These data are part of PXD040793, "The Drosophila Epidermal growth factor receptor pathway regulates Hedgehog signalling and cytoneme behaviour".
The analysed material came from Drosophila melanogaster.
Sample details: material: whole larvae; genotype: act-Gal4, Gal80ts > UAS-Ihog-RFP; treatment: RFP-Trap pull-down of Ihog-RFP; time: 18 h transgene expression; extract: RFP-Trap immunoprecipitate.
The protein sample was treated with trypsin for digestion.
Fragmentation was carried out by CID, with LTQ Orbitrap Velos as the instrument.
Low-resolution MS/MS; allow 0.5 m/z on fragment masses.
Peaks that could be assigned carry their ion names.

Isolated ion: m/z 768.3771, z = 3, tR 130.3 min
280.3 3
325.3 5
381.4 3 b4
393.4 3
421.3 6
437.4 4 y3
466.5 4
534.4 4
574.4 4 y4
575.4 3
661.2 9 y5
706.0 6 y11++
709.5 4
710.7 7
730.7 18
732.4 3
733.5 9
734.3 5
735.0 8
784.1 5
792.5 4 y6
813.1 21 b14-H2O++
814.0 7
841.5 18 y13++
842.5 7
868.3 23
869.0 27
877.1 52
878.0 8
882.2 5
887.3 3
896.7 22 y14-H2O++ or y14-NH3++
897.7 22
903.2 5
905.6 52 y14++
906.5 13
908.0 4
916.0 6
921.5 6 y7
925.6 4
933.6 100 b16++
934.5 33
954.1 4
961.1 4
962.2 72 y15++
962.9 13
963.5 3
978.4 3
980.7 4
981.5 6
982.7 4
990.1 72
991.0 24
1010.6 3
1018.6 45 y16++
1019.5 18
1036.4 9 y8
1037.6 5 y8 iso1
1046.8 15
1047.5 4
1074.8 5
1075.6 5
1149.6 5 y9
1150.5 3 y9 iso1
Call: GPILLQD(cam)VNFLDEMSHFDR
Estimated probability: 45%
Also possible: another sequence or form (55%)